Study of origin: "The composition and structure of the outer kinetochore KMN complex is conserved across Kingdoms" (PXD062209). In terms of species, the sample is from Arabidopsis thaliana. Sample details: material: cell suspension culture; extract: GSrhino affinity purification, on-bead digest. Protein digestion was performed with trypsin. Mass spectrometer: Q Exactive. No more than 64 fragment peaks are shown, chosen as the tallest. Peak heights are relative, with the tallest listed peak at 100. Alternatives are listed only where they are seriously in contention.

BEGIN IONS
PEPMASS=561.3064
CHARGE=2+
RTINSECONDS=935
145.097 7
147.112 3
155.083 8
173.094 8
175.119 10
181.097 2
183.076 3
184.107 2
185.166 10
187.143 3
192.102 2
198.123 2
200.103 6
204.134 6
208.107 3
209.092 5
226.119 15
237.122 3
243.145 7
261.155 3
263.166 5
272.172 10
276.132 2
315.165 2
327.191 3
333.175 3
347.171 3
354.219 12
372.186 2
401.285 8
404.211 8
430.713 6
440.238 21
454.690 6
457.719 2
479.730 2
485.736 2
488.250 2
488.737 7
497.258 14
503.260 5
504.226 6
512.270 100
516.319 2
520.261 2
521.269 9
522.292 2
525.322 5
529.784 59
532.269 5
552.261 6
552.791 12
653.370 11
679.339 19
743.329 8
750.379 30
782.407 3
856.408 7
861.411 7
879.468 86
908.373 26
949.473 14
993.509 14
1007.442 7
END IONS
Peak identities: y1 175.119; y3 401.285; y4 516.319; y5 653.370; y5²⁺ 327.191; y6 782.407; y7 879.468; y7²⁺ 440.238; y8 993.509; y8²⁺ 497.258; b2 243.145; y8-H2O²⁺ 488.250; b2-NH3 226.119; precursor-NH3²⁺ 552.791
Interpretation: KNPEHDILR
Confidence: secure, 99%
Modified residues: none
Molecular formula: C48H80N16O15
Intensity explained: 31%
Precursor neutral mass: 1120.598 Da